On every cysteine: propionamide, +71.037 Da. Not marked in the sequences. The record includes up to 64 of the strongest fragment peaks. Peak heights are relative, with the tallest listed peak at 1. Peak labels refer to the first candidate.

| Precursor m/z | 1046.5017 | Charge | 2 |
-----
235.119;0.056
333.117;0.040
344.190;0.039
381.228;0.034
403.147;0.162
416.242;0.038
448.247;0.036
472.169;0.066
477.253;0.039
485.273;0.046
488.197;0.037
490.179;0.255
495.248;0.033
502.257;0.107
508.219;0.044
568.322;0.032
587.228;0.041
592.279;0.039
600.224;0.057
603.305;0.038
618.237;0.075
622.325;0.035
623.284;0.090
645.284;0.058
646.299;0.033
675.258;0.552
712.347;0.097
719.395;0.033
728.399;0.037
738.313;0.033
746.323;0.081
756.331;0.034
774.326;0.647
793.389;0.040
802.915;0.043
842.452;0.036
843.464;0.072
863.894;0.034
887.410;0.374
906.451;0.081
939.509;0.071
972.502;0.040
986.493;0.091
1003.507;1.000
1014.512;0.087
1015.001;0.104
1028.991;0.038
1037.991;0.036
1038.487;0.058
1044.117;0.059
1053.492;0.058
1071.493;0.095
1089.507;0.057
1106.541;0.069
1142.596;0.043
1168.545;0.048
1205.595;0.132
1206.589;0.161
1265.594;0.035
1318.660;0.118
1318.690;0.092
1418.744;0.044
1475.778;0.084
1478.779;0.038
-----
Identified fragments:
- y3, 381.228
- y6, 712.347
- y8, 906.451
- y9, 1003.507
- y11, 1205.595
- y11^2, 603.305
- y12, 1318.690
- b4, 403.147
- b5, 490.179
- b6, 618.237
- b7, 675.258
- b8, 774.326
- b9, 887.410
- b11, 1089.507
- y8-CH4SO, 842.452
- y9-CH4SO, 939.509
- b5-H2O, 472.169
- b6-H2O, 600.224
- b11-H2O, 1071.493
- b12-H2O, 1168.545
- b13-H2O, 1265.594
- precursor-CH4SO^2, 1014.512
- precursor-NH3^2, 1037.991
- int PH, 235.119
- int PPPPSM[Oxidation], 623.284
- precursor-NH3^2 13C, 1038.487
- y11 13C, 1206.589
Proposed peptide: [Acetyl]-SSDASQGVITTPPPPSM[Oxidation]PHK - 99%
Modifications: acetylation on the N-terminus and oxidation on M17 | Molecular formula: C89H142N24O32S | Calculated monoisotopic mass: 2090.9943 Da | Intensity explained: 70% | Cleavages seen: 10 of 19 | From protein: Gamma-adducin (ADD3, Q9UEY8) | Position in protein: 2-21 | Protein's organism: Homo sapiens | Order taken from the database: S1-A4, P15-M17, P18-K20

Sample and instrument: Derived from Homo sapiens. Sample conditions: material: cerebral cortex; clinical group: chronic traumatic encephalopathy; extract: sarkosyl-insoluble fraction. Cleaved with trypsin. The peptides were measured on timsTOF Pro.